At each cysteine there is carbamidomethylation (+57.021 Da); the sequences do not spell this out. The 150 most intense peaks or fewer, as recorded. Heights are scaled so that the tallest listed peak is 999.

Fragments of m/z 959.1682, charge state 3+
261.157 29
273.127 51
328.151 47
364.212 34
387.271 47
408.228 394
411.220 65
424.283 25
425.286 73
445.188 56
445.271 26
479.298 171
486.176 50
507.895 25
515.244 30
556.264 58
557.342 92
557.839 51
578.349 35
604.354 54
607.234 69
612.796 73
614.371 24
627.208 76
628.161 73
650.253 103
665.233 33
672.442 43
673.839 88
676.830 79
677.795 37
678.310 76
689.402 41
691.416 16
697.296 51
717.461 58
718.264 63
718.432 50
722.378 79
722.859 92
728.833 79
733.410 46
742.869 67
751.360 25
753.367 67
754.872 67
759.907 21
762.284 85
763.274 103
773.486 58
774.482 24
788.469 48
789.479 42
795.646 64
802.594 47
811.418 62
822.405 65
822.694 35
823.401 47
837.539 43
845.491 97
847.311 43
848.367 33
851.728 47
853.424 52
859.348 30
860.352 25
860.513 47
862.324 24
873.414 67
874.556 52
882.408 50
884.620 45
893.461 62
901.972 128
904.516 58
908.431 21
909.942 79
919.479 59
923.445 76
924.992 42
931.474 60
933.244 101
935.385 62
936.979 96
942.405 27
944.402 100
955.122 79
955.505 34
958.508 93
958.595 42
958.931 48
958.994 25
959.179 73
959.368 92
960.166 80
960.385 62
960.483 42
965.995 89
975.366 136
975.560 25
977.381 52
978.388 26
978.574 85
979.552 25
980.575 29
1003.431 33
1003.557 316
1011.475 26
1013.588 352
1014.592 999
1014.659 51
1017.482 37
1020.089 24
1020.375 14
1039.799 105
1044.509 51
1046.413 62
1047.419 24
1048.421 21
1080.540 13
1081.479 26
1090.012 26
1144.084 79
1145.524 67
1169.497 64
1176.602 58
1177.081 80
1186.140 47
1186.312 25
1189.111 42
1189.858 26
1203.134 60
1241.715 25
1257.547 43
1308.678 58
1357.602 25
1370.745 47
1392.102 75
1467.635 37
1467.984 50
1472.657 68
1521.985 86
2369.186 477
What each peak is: 261.16 is b(2); 328.15 is internal-TPE; 387.27 is y(3); 408.23 is b(3); 515.24 is internal-PGSTTA; 557.34 is y(11)^2+; 557.84 is y(11)^2+ M+1; 604.35 is b(5); 672.44 is y(6); 773.49 is y(7); 788.47 is b(7); 789.48 is b(7) M+1; 845.49 is b(8); 860.51 is y(8); 936.98 is y(17)^2+; 975.56 is a(10); 1003.56 is b(10); 1014.59 is y(10); 1044.51 is y(20)^2+; 1176.60 is y(23)-NH3^2+; 1241.72 is y(12); 1370.75 is y(13); 2369.19 is y(23)
Top candidate: IFFVPLAGGTPEEM(ox)EQVPGSTTAIVLR 99%
PTMs: oxidation on M14; Molecular formula: C130H207N31O40S; Theoretical neutral mass: 2874.4837 Da; Precursor error: -0.3 ppm; Share of listed intensity explained: 31%; Cleavages seen: 15 of 26; Stretches of unproven order: I1-F2, L6-A7, G9-T10, P11-M14, P18-G19, T22-I24, V25-R27

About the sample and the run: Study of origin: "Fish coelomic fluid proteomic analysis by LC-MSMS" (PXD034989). Protease used: trypsin. Run on timsTOF Pro.